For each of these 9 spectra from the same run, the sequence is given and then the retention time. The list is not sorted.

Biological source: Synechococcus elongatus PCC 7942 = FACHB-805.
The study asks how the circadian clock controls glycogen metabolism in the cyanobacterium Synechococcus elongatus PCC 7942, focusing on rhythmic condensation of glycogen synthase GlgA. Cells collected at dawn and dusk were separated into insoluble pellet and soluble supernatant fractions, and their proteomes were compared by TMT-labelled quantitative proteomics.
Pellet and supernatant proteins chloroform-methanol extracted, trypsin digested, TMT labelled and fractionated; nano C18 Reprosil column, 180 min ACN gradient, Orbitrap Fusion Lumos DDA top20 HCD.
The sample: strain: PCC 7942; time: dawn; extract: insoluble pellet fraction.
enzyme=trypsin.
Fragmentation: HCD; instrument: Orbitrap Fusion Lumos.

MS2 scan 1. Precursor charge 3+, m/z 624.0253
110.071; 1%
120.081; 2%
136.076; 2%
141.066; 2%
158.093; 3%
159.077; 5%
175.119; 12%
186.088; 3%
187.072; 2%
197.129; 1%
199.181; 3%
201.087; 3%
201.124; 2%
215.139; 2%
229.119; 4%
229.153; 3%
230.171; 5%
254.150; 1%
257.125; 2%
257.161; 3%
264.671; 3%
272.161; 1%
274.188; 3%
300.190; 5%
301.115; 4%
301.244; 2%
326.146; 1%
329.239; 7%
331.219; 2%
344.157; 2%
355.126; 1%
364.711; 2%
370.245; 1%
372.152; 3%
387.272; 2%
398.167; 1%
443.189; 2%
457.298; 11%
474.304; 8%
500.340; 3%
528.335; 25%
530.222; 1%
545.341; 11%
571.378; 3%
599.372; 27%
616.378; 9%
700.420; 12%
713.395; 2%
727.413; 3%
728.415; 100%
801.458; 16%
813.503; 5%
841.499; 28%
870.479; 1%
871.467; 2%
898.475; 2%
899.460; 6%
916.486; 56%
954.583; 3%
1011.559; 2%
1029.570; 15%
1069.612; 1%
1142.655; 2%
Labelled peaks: [(175.12, "y1"), (274.19, "y2"), (387.27, "y3"), (474.30, "y4"), (545.34, "y5"), (616.38, "y6"), (801.46, "y8"), (916.49, "y9"), (1029.57, "y10"), (1142.66, "y11"), (329.24, "b1"), (457.30, "b2"), (528.34, "b3"), (599.37, "b4"), (728.42, "b5"), (841.50, "b6"), (954.58, "b7"), (1069.61, "b8"), (158.09, "y1-17"), (257.16, "y2-17"), (370.25, "y3-17"), (713.40, "y7-17"), (898.48, "y9-18"), (899.46, "y9-17"), (1011.56, "y10-18"), (301.24, "a1"), (500.34, "a3"), (571.38, "a4"), (700.42, "a5"), (813.50, "a6"), (141.07, "internal AS-18"), (159.08, "internal AS"), (186.09, "internal AN"), (187.07, "internal N[Deamidated]A"), (201.09, "internal AE"), (201.12, "internal SL"), (229.12, "internal IN[Deamidated]"), (254.15, "internal ASL-18"), (257.13, "internal ANA"), (272.16, "internal ASL"), (300.19, "internal SLV"), (301.12, "internal N[Deamidated]AN"), (344.16, "internal NAAS"), (372.15, "internal N[Deamidated]ANA"), (230.17, "cleaved tag")]
Candidate: [TMT6plex]-VQAAEIIN[Deamidated]ANAASLVR
Match probability: 0.99
Could also be: n/a
tR = 74.2 min

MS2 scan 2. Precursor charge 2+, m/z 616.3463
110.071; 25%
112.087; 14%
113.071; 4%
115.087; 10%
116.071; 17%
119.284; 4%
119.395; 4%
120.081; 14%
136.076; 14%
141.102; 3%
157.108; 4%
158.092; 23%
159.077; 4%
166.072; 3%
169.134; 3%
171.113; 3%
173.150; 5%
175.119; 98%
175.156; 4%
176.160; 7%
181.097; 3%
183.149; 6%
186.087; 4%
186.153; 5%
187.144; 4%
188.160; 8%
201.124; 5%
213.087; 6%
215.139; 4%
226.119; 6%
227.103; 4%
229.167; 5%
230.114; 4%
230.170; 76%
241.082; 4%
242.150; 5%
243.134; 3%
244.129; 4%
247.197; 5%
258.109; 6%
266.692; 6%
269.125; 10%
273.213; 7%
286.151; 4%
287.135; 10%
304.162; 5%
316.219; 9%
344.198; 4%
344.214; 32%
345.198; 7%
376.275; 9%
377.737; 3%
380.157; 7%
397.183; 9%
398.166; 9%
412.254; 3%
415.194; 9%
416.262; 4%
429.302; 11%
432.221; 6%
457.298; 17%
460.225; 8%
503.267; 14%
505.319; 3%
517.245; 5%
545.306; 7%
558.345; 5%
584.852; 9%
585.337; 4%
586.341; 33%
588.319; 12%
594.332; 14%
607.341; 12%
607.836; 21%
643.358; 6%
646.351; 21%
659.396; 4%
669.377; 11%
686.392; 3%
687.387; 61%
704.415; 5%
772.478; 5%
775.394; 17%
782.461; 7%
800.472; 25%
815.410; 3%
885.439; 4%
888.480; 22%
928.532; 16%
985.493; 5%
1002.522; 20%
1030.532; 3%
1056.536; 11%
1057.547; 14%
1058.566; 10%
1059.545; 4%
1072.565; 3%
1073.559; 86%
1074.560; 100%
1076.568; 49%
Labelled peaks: [(175.12, "y1"), (304.16, "y2"), (432.22, "y3"), (545.31, "y4"), (646.35, "y5"), (775.39, "y6"), (888.48, "y7"), (344.21, "b1"), (457.30, "b2"), (586.34, "b3"), (687.39, "b4"), (800.47, "b5"), (928.53, "b6"), (157.11, "y1-18"), (158.09, "y1-17"), (286.15, "y2-18"), (287.14, "y2-17"), (415.19, "y3-17"), (669.38, "b4-18"), (782.46, "b5-18"), (316.22, "a1"), (429.30, "a2"), (558.35, "a3"), (659.40, "a4"), (772.48, "a5"), (607.34, "precursor-18^2"), (607.84, "precursor-17^2"), (112.09, "imm. R-17"), (230.17, "cleaved tag")]
Candidate: [TMT6plex]-NIETIQQ[Deamidated]R
Match probability: 0.99
Could also be: n/a
tR = 59.2 min

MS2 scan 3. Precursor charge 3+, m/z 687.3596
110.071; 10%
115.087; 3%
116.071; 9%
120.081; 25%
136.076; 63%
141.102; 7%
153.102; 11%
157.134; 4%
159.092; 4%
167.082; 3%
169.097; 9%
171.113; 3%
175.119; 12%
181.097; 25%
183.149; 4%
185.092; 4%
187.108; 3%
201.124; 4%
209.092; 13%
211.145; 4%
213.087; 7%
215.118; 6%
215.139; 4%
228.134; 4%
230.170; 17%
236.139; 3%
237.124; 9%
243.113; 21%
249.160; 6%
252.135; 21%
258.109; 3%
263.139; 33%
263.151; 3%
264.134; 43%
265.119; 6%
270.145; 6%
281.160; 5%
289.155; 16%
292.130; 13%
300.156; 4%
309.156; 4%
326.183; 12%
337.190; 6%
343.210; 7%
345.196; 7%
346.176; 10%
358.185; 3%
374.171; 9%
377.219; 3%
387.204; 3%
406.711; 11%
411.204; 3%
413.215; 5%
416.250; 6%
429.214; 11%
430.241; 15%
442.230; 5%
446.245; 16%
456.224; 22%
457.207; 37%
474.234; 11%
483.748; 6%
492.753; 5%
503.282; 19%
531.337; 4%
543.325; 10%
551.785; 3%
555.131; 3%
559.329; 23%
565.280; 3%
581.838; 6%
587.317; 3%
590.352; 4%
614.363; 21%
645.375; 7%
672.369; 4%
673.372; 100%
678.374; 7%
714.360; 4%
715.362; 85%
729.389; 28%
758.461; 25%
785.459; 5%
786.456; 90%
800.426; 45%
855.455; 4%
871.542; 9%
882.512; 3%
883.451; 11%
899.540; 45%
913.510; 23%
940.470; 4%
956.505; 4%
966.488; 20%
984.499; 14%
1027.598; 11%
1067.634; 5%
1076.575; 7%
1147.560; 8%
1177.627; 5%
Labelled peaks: [(175.12, "y1"), (343.21, "y3"), (430.24, "y4"), (543.33, "y5"), (614.36, "y6"), (729.39, "y7"), (800.43, "y8"), (913.51, "y9"), (1076.58, "y10"), (1177.63, "y11"), (416.25, "b1"), (503.28, "b2"), (715.36, "b4"), (883.45, "b6"), (984.50, "b7"), (1147.56, "b8"), (326.18, "y3-17"), (413.22, "y4-17"), (966.49, "b7-18"), (855.46, "a6"), (956.51, "a7"), (252.14, "internal PAT-18"), (258.11, "internal AN[Deamidated]A"), (270.15, "internal PAT"), (300.16, "internal IAN[Deamidated]"), (136.08, "imm. Y"), (159.09, "imm. W"), (230.17, "cleaved tag")]
Candidate: [TMT6plex]-WSPDPATYIAN[Deamidated]ALSPAR
Match probability: 0.99
Could also be: n/a
tR = 93.1 min

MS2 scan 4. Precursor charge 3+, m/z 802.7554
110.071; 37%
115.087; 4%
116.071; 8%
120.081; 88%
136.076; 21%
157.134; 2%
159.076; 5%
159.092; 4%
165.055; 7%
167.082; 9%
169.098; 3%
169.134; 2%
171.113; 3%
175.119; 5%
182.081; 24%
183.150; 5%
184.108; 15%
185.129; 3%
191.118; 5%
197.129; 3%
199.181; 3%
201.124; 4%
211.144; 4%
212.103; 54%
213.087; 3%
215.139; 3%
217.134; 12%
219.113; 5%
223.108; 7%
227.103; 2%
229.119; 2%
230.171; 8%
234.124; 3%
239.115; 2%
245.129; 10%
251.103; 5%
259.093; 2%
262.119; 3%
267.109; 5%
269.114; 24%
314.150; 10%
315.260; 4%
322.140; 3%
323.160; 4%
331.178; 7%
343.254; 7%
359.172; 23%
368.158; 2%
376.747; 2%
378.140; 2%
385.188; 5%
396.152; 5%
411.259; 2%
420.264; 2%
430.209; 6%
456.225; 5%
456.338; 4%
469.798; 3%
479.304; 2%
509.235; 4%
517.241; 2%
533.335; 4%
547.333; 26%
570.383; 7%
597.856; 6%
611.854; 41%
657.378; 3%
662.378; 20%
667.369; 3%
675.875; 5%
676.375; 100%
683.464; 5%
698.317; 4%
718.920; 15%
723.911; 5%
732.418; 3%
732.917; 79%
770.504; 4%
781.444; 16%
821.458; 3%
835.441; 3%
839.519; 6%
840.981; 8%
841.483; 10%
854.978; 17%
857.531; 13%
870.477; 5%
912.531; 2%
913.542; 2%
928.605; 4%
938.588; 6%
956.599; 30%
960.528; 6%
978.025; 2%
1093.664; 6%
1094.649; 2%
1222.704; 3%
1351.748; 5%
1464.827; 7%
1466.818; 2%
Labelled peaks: [(182.08, "y1"), (269.11, "y2"), (698.32, "y6"), (343.25, "b1"), (456.34, "b2"), (570.38, "b3"), (683.46, "b4"), (770.50, "b5"), (857.53, "b6"), (956.60, "b7"), (1093.66, "b8"), (547.33, "b8^2"), (1222.70, "b9"), (611.85, "b9^2"), (1351.75, "b10"), (676.38, "b10^2"), (1464.83, "b11"), (732.92, "b11^2"), (781.44, "b12^2"), (854.98, "b13^2"), (960.53, "b15^2"), (251.10, "y2-18"), (322.14, "y3-18"), (839.52, "b6-18"), (938.59, "b7-18"), (667.37, "b10-18^2"), (723.91, "b11-18^2"), (315.26, "a1"), (928.61, "a7"), (159.08, "internal AS"), (183.15, "internal LP-28"), (184.11, "internal PN-28"), (191.12, "internal FA-28"), (201.12, "internal IS"), (211.14, "internal LP"), (212.10, "internal PN"), (217.13, "internal PF-28"), (219.11, "internal FA"), (234.12, "internal NF-28"), (239.12, "internal HE-28"), (245.13, "internal PF"), (259.09, "internal EE"), (262.12, "internal NF"), (267.11, "internal HE"), (359.17, "internal FPN"), (378.14, "internal HEE-18"), (396.15, "internal HEE"), (430.21, "internal PNFA"), (456.23, "internal PFPN"), (509.24, "internal HEEL"), (517.24, "internal PNFAS"), (110.07, "imm. H"), (120.08, "imm. F"), (136.08, "imm. Y"), (230.17, "cleaved tag")]
Candidate: [TMT6plex]-IINISSVHEELPFPNFASY
Match probability: 0.99
Could also be: n/a
tR = 94.7 min

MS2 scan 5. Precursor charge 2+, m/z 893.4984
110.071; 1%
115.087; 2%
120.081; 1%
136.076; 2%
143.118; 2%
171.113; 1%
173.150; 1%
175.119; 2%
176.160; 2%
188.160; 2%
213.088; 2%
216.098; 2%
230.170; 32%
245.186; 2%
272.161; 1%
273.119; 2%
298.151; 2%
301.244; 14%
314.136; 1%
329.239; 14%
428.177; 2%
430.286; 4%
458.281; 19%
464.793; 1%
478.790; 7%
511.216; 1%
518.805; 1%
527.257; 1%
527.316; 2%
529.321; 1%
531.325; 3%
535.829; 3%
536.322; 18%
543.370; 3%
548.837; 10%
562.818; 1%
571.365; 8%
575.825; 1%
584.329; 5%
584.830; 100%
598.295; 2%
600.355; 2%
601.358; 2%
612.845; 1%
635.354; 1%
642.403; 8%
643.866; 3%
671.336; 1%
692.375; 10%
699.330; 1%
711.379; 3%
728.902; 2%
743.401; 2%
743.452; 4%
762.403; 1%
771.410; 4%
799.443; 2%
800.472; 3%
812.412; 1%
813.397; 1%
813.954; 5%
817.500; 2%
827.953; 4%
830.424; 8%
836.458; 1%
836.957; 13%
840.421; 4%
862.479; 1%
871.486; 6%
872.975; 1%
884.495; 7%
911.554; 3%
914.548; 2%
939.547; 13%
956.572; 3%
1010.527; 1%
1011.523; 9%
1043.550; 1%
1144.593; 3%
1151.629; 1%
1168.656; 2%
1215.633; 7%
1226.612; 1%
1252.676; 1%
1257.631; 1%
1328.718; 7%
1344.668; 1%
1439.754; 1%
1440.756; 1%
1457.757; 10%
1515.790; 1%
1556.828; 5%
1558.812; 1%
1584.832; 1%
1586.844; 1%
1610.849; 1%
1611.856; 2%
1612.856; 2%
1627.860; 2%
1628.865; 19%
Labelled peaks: [(245.19, "y2"), (830.42, "y8"), (1043.55, "y10"), (1144.59, "y11"), (1215.63, "y12"), (1328.72, "y13"), (1457.76, "y14"), (329.24, "b1"), (458.28, "b2"), (571.37, "b3"), (642.40, "b4"), (743.45, "b5"), (800.47, "b6"), (956.57, "b7"), (478.79, "b7^2"), (527.32, "b8^2"), (1168.66, "b9"), (584.83, "b9^2"), (635.35, "b10^2"), (692.38, "b11^2"), (771.41, "b13^2"), (827.95, "b14^2"), (812.41, "y8-18"), (813.40, "y8-17"), (1439.75, "y14-18"), (939.55, "b7-17"), (518.81, "b8-17^2"), (1151.63, "b9-17"), (575.83, "b9-18^2"), (1252.68, "b10-17"), (762.40, "b13-18^2"), (301.24, "a1"), (430.29, "a2"), (543.37, "a3"), (884.50, "precursor-18^2"), (143.12, "internal GL-28"), (171.11, "internal GL"), (213.09, "internal PN[Deamidated]"), (216.10, "internal TN"), (272.16, "internal TGL"), (273.12, "internal NTG"), (314.14, "internal PN[Deamidated]T"), (428.18, "internal PN[Deamidated]TN"), (230.17, "cleaved tag"), (1440.76, "y14-18 isotope")]
Candidate: [TMT6plex]-VELATGRPN[Deamidated]TNTGLL
Match probability: 0.98
Could also be: n/a
tR = 74.9 min

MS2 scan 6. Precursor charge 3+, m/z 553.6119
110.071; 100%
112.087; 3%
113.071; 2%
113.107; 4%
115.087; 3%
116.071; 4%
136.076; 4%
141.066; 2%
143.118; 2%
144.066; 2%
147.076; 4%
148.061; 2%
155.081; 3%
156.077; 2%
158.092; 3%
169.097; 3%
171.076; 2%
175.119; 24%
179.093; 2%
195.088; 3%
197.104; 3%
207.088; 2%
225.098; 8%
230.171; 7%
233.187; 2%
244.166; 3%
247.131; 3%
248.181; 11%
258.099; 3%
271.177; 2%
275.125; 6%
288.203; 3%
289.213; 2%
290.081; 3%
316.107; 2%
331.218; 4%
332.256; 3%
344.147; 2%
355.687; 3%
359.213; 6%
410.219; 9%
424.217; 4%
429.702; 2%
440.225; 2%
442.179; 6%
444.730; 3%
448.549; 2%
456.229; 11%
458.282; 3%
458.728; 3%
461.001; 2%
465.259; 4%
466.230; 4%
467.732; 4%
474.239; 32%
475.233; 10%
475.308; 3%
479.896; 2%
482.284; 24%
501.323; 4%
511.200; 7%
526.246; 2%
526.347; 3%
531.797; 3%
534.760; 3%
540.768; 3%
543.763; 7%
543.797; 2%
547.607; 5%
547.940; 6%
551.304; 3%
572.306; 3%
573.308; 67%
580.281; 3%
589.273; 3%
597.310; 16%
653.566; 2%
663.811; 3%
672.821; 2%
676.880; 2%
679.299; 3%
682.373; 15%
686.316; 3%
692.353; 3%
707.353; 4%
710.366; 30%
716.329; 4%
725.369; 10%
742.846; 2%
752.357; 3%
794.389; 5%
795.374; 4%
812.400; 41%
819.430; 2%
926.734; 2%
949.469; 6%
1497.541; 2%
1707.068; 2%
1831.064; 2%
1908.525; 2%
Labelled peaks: [(175.12, "y1"), (288.20, "y2"), (482.28, "y4"), (597.31, "y5"), (725.37, "y6"), (812.40, "y7"), (949.47, "y8"), (475.23, "y8^2"), (543.76, "y9^2"), (359.21, "b1"), (458.28, "b2"), (573.31, "b3"), (710.37, "b4"), (355.69, "b4^2"), (424.22, "b5^2"), (467.73, "b6^2"), (589.27, "b8^2"), (686.32, "b10^2"), (158.09, "y1-17"), (271.18, "y2-17"), (465.26, "y4-17"), (580.28, "y5-17"), (794.39, "y7-18"), (795.37, "y7-17"), (466.23, "y8-18^2"), (534.76, "y9-18^2"), (692.35, "b4-18"), (458.73, "b6-18^2"), (331.22, "a1"), (682.37, "a4"), (547.61, "precursor-18^3"), (547.94, "precursor-17^3"), (195.09, "internal GH"), (197.10, "internal HS-28"), (207.09, "internal HS-18"), (225.10, "internal HS"), (247.13, "internal HH-28"), (275.13, "internal HH"), (110.07, "imm. H"), (112.09, "imm. R-17"), (230.17, "cleaved tag")]
Candidate: [TMT6plex]-EVDHHSQN[Deamidated]GHLR
Match probability: 0.99
Could also be: n/a
tR = 48.9 min

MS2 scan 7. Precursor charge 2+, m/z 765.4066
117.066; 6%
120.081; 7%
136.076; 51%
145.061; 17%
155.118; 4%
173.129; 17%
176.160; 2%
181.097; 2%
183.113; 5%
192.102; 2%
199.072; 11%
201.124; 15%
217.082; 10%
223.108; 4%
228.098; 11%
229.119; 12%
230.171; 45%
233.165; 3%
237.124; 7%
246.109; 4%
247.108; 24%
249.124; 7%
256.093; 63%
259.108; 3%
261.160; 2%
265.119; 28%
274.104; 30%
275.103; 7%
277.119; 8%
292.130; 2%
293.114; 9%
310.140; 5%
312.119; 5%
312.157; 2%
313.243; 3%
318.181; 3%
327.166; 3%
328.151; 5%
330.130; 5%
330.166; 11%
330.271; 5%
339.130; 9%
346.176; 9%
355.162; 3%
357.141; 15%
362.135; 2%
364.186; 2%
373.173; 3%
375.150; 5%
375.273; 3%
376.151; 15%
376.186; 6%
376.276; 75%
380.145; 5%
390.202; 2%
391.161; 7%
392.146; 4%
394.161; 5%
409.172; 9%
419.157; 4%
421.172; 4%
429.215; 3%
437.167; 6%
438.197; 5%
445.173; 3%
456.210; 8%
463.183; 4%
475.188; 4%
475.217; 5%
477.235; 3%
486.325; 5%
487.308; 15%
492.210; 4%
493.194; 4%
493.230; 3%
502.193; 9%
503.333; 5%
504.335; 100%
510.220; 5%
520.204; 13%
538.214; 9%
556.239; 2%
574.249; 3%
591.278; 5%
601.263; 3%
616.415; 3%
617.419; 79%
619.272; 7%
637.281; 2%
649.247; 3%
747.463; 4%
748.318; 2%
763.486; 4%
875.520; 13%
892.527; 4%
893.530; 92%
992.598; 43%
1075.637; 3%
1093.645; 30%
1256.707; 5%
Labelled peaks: [(376.28, "y1"), (504.34, "y2"), (617.42, "y3"), (893.53, "y5"), (992.60, "y6"), (1093.65, "y7"), (1256.71, "y8"), (145.06, "b2"), (274.10, "b3"), (437.17, "b4"), (538.21, "b5"), (637.28, "b6"), (486.33, "y2-18"), (487.31, "y2-17"), (747.46, "y4-17"), (875.52, "y5-18"), (1075.64, "y7-18"), (256.09, "b3-18"), (419.16, "b4-18"), (520.20, "b5-18"), (619.27, "b6-18"), (748.32, "b7-18"), (117.07, "a2"), (246.11, "a3"), (409.17, "a4"), (510.22, "a5"), (173.13, "internal TV-28"), (183.11, "internal TV-18"), (199.07, "internal SE-18"), (201.12, "internal TV"), (217.08, "internal SE"), (229.12, "internal VE"), (233.17, "internal FL-28"), (237.12, "internal YT-28"), (247.11, "internal YT-18"), (249.12, "internal EF-28"), (259.11, "internal EF-18"), (261.16, "internal FL"), (265.12, "internal YT"), (275.10, "internal EY-18"), (277.12, "internal EF"), (293.11, "internal EY"), (312.16, "internal TVE-18"), (330.17, "internal TVE"), (346.18, "internal YTV-18"), (362.14, "internal SEY-18"), (364.19, "internal YTV"), (376.15, "internal EYT-18"), (376.19, "internal VEF"), (380.15, "internal SEY"), (390.20, "internal EFL"), (394.16, "internal EYT"), (477.24, "internal TVEF"), (493.23, "internal EYTV"), (120.08, "imm. F"), (136.08, "imm. Y"), (230.17, "cleaved tag")]
Candidate: GSEYTVEFLQK[TMT6plex]
Match probability: 0.99
Could also be: n/a
tR = 73.4 min

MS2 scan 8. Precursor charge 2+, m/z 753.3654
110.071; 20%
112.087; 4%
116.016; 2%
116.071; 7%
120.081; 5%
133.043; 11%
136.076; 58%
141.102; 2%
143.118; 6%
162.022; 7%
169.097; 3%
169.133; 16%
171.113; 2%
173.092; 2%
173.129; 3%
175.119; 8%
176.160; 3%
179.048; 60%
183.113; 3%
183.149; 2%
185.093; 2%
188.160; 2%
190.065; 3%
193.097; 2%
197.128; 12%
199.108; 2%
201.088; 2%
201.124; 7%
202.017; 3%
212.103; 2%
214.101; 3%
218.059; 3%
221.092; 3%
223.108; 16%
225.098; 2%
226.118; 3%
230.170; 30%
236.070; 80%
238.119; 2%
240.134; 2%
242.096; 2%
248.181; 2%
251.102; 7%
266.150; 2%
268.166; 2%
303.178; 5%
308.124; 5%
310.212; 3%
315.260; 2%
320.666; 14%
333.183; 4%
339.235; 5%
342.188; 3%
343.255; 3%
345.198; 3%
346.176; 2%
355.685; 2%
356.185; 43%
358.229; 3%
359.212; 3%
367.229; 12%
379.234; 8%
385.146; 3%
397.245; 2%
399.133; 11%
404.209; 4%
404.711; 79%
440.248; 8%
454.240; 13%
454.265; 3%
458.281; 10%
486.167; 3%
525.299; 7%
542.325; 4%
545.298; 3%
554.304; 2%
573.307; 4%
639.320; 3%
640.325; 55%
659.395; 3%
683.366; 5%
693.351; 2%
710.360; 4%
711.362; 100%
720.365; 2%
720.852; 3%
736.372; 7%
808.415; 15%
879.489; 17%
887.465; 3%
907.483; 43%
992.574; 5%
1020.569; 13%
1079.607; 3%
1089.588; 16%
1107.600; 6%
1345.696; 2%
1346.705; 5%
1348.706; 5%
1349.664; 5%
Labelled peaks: [(179.05, "y1"), (236.07, "y2"), (399.13, "y3"), (486.17, "y4"), (367.23, "b1"), (454.27, "b2"), (525.30, "b3"), (640.33, "b4"), (711.36, "b5"), (808.42, "b6"), (404.71, "b6^2"), (907.48, "b7"), (454.24, "b7^2"), (1020.57, "b8"), (1107.60, "b9"), (554.30, "b9^2"), (218.06, "y2-18"), (693.35, "b5-18"), (1089.59, "b9-18"), (545.30, "b9-18^2"), (339.24, "a1"), (683.37, "a5"), (879.49, "a7"), (992.57, "a8"), (1079.61, "a9"), (141.10, "internal AP-28"), (169.10, "internal AP"), (169.13, "internal PV-28"), (173.13, "internal LS-28"), (183.11, "internal LS-18"), (193.10, "internal YG-28"), (197.13, "internal PV"), (201.12, "internal LS"), (221.09, "internal YG"), (223.11, "internal SY-28"), (251.10, "internal SY"), (268.17, "internal APV"), (308.12, "internal SYG"), (310.21, "internal PVL"), (397.25, "internal PVLS"), (110.07, "imm. H"), (133.04, "imm. C(cam)"), (136.08, "imm. Y"), (230.17, "cleaved tag")]
Candidate: [TMT6plex]-HSADAPVLSYGC[Carbamidomethyl]
Match probability: 0.99
Could also be: n/a
tR = 63.3 min

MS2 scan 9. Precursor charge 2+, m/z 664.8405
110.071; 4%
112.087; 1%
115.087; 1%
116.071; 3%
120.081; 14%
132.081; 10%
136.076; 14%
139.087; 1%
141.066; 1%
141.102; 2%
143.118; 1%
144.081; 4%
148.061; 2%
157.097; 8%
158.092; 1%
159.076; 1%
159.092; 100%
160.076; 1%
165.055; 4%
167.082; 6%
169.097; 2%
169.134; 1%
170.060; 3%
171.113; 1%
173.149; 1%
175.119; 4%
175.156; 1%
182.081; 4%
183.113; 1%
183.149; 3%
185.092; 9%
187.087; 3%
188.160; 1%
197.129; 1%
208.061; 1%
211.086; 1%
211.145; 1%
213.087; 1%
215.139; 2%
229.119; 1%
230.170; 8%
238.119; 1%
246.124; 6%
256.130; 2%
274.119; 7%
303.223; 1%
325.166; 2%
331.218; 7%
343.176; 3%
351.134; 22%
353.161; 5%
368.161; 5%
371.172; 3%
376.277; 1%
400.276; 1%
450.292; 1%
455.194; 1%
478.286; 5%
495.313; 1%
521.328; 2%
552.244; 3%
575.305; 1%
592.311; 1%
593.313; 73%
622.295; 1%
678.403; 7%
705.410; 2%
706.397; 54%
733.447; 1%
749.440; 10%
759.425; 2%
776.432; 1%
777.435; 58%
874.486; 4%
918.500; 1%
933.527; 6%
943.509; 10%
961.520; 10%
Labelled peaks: [(182.08, "y1"), (368.16, "y2"), (455.19, "y3"), (552.24, "y4"), (331.22, "b1"), (478.29, "b2"), (593.31, "b3"), (706.40, "b4"), (777.44, "b5"), (874.49, "b6"), (961.52, "b7"), (575.31, "b3-18"), (759.43, "b5-18"), (943.51, "b7-18"), (303.22, "a1"), (450.29, "a2"), (678.40, "a4"), (749.44, "a5"), (933.53, "a7"), (141.10, "internal AP-28"), (157.10, "internal PS-28"), (167.08, "internal PS-18"), (169.10, "internal AP"), (185.09, "internal PS"), (229.12, "internal DL"), (238.12, "internal APS-18"), (246.12, "internal SW-28"), (256.13, "internal APS"), (274.12, "internal SW"), (353.16, "internal PSW-18"), (371.17, "internal PSW"), (120.08, "imm. F"), (136.08, "imm. Y"), (159.09, "imm. W"), (230.17, "cleaved tag")]
Candidate: [TMT6plex]-TFDLAPSWY
Match probability: 0.99
Could also be: n/a
tR = 92.5 min